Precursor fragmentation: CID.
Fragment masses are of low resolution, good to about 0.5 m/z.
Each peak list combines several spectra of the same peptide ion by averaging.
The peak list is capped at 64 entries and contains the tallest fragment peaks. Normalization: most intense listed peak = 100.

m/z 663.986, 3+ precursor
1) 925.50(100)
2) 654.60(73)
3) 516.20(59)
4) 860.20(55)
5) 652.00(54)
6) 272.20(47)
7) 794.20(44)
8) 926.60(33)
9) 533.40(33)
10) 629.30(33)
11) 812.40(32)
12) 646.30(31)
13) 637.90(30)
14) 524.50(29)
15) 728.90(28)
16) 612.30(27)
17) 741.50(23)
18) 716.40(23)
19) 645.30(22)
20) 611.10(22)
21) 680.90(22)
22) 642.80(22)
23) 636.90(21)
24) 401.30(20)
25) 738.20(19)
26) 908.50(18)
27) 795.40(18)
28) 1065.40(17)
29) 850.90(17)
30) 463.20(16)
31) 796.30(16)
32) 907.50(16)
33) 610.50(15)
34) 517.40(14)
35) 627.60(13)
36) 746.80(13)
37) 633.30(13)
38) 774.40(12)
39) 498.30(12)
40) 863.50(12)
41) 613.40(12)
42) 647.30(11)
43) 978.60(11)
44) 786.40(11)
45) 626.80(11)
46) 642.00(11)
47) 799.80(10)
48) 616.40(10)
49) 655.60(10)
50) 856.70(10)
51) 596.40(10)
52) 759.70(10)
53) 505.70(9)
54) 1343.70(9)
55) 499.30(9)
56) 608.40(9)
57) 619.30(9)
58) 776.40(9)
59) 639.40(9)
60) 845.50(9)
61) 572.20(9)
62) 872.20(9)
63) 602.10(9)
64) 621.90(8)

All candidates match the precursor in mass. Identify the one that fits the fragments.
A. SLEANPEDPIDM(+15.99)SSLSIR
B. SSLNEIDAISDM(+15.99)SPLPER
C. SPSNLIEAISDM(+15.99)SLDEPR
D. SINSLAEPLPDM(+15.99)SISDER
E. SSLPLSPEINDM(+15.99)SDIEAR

C: SPSNLIEAISDM(+15.99)SLDEPR. Totals of matched b and y ions: 7 for A, 7 for B, 16 for C, 7 for D and 5 for E.

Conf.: 0.99
Peak identities:
272.20	y2
401.30	y3
463.20	b9^2+
516.20	y4
533.40	y9^2+
612.30	b6
613.40	b6 M+1
616.40	y11-H2O^2+
629.30	y5
637.90	b12^2+
716.40	y6
728.90	b14-H2O^2+
741.50	b7
786.40	b15-H2O^2+
812.40	b8
850.90	b16-H2O^2+ or y15-H2O^2+
860.20	y15^2+ or b16^2+
863.50	y7
907.50	b9-H2O
908.50	b17^2+ or b9-NH3
925.50	b9
926.60	b9 M+1
1065.40	y9